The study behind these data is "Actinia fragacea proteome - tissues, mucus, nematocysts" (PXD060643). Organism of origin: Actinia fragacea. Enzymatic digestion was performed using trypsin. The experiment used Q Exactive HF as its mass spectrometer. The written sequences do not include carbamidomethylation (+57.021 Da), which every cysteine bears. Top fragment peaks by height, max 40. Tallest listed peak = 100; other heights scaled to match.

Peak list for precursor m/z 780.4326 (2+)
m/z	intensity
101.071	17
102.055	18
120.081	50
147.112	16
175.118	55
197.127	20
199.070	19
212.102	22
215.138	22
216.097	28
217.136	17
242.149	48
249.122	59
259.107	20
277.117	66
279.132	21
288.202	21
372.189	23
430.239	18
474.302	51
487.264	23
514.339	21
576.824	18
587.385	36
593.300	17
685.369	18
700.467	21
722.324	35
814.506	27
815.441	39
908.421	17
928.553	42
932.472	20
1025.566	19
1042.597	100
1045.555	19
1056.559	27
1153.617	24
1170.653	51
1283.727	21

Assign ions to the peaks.
y1	175.118
y2	288.202
y4	474.302
y5	587.385
y6	700.467
y7	814.506
y8	928.553
y9	1042.597
y10	1170.653
y11	1283.727
b2	277.117
y9-NH3	1025.566
y10-NH3	1153.617
y10-H2O++	576.824
b2-H2O	259.107
b3-H2O	372.189
a1	102.055
a2	249.122
int. LQ	242.149
immonium Q	101.071
immonium F	120.081

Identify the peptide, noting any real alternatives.
EFLQNNNLLSVIR, firm

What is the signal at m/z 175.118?
The ion y1 gives the peak at m/z 175.118; it corresponds to the last residue (R), charge 1+.

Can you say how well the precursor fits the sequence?
The computed m/z is 780.4306; the error is therefore +2.5 ppm.